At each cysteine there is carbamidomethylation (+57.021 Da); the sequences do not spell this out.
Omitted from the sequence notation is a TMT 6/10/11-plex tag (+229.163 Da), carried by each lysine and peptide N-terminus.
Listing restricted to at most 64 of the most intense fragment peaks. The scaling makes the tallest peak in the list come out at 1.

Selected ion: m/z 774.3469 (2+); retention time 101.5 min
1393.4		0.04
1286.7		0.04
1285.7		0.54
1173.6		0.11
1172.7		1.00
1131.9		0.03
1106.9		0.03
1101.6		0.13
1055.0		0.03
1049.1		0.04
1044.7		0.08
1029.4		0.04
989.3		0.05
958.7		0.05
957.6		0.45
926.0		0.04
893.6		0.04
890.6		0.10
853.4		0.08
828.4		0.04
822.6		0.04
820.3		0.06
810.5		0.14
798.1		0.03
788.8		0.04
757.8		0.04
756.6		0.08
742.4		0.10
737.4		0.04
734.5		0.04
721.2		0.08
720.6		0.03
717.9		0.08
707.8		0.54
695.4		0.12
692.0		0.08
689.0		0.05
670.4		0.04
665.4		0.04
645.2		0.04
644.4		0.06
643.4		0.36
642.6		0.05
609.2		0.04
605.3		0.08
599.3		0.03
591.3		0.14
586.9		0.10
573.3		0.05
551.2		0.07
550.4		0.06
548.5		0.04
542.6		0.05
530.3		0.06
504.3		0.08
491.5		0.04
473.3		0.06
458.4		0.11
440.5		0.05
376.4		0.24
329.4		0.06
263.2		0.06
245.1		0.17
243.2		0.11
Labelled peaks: {"y2-H2O": 245.1, "y2": 263.2, "y3": 376.4, "b2-H2O": 473.3, "b2": 491.5, "y5": 504.3, "b3-H2O": 530.3, "b3": 548.5, "y6-H2O": 573.3, "y6": 591.3, "b4": 695.4, "b5": 810.5, "y8": 853.4, "b6": 957.6, "b6 M+1": 958.7, "b7": 1044.7, "b8": 1101.6, "b9": 1172.7, "b9 M+1": 1173.6, "b10": 1285.7, "b10 M+1": 1286.7}
Suggested sequence: TCGFDFSGALED
Match probability: 99%
Modifications: only the fixed ones
Cleavages seen: 9 of 11
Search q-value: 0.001
Organism: Mus musculus
Order taken from the database: T1-C2, E11-D12

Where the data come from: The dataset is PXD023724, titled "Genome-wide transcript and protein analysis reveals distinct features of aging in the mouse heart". The biological material was derived from Mus musculus. Recorded for this sample: strain: Diversity Outbred; material: heart; mixed in run: 10 mice of ages 6, 12 and 18 months, both sexes. Protease used: trypsin. Instrument: Orbitrap Fusion; fragmentation: CID. Low-resolution MS/MS; allow 0.5 m/z on fragment masses.